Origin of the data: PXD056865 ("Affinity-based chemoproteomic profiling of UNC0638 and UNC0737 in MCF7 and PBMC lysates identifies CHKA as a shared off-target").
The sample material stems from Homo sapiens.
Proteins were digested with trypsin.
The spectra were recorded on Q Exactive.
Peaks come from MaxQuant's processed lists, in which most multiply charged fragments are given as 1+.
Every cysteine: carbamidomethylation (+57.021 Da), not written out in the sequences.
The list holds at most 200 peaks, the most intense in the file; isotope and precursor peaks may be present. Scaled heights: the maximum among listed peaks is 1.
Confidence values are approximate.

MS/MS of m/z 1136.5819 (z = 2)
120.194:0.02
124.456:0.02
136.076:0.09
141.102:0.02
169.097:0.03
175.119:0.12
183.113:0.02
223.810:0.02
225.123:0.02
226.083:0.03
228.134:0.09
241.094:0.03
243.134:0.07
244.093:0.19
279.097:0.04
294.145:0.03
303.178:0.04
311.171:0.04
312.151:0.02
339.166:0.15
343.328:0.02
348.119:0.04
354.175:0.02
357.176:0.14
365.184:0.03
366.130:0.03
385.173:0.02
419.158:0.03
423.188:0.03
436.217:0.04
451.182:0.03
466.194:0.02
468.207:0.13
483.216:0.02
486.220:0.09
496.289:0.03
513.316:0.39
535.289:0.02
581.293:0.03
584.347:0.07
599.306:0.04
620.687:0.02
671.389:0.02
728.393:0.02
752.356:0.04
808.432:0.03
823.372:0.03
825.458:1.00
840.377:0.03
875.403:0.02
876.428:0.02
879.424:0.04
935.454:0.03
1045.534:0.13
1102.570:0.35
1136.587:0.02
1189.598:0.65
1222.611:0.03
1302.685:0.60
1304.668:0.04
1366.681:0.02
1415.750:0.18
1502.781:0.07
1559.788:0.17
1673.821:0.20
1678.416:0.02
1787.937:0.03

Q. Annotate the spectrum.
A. y1 175.119 | y2 303.178 | y4 513.316 | y5 584.347 | y6 671.389 | y7 728.393 | y8 825.458 | y10 1045.534 | y11 1102.570 | y12 1189.598 | y13 1302.685 | y14 1415.750 | y15 1502.781 | y16 1559.788 | b2 244.093 | b3 357.176 | b4 486.220 | b5 599.306 | y4-NH3 496.289 | y8-NH3 808.432 | b2-H2O 226.083 | b3-H2O 339.166 | b4-H2O 468.207 | b5-H2O 581.293 | b7-H2O 752.356 | b8-NH3 840.377 | prec++ 1136.587 | int. AP-CO 141.102 | int. AP 169.097 | int. LE-H2O 225.123 | int. NL 228.134 | int. LE 243.134 | Imm-Y 136.076

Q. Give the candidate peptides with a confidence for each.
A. ENLELNGSILSGGYPGSAPLQR
Posterior probability: 99%

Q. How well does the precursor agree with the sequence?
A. Theoretical m/z 1136.5820; mass error -0.1 ppm.

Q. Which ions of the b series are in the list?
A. b2, b3, b4 and b5.